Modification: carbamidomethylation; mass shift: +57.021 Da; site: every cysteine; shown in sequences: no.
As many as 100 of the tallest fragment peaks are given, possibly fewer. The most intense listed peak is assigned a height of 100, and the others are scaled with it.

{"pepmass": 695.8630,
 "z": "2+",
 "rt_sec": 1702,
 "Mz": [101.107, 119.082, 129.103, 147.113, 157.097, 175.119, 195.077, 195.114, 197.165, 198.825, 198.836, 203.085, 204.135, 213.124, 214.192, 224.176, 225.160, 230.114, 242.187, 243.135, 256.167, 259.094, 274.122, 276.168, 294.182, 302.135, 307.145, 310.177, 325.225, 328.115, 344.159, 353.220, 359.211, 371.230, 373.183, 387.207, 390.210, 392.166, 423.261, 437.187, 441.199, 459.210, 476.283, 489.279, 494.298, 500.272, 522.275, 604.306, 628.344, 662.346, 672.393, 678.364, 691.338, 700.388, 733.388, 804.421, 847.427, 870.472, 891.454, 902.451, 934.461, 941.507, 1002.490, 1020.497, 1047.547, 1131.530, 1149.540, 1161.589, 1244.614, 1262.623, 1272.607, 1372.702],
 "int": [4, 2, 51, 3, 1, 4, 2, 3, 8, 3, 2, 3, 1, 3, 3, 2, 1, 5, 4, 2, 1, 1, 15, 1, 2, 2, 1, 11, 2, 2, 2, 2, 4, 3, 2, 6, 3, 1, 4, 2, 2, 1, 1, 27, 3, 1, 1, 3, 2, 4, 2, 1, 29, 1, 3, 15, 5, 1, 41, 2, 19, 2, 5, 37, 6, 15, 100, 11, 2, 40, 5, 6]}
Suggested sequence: KIEESISDVNTR
ID confidence: 99%
Modifications: none
Elemental formula: C57H99N17O23
Calculated mass: 1389.7100 Da
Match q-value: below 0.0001
Observed mass: 1389.711 Da
Assignments: 101.11 a1, 175.12 y1, 214.19 a2, 224.18 b2-H2O, 225.16 b2-NH3, 242.19 b2, 243.14 IE internal, 259.09 EE internal, 276.17 y2, 302.14 SDV internal, 353.22 b3-H2O, 371.23 b3, 373.18 y3-NH3, 390.21 y3, 459.21 IEES internal, 489.28 y4, 500.27 b4, 604.31 y5, 672.39 a6, 691.34 y6, 700.39 b6, 804.42 y7, 891.45 y8, 902.45 b8, 1002.49 y9-H2O, 1020.50 y9, 1131.53 y10-H2O, 1149.54 y10, 1244.61 y11-H2O, 1262.62 y11
Likely co-fragmented peptide: TQNLSNAGESTIR, charge 2, m/z 695.85; its peaks: 230.11 b2, 344.16 b3, 476.28 y4, 662.35 y6, 733.39 y7, 847.43 y8, 934.46 y9, 1047.55 y10, 1161.59 y11

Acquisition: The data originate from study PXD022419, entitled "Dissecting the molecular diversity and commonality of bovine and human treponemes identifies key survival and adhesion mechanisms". Sample conditions: organism: Treponema phagedenis; material: cell pellet. enzyme=trypsin. MS instrument: Q Exactive.